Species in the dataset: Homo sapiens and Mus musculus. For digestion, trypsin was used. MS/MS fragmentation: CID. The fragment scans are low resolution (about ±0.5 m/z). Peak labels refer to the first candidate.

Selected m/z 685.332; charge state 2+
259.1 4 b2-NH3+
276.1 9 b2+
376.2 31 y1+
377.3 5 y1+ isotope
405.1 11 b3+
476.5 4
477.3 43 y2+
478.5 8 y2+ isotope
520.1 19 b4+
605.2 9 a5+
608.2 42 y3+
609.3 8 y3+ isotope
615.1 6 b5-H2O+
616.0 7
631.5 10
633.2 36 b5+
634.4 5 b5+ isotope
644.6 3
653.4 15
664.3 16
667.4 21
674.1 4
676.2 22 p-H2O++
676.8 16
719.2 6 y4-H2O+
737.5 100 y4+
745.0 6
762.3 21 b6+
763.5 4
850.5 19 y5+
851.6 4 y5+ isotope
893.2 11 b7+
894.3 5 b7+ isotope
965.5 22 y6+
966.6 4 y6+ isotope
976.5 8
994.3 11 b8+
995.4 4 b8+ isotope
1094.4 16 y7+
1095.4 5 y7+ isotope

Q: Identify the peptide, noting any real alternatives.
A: M(+15.99)QEDIEMTK(+229.16) (very high, 99%)

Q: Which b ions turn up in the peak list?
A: b2, b3, b4, b5, b6, b7 and b8.

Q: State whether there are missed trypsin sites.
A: None present.

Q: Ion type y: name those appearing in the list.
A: y1, y2, y3, y4, y5, y6 and y7.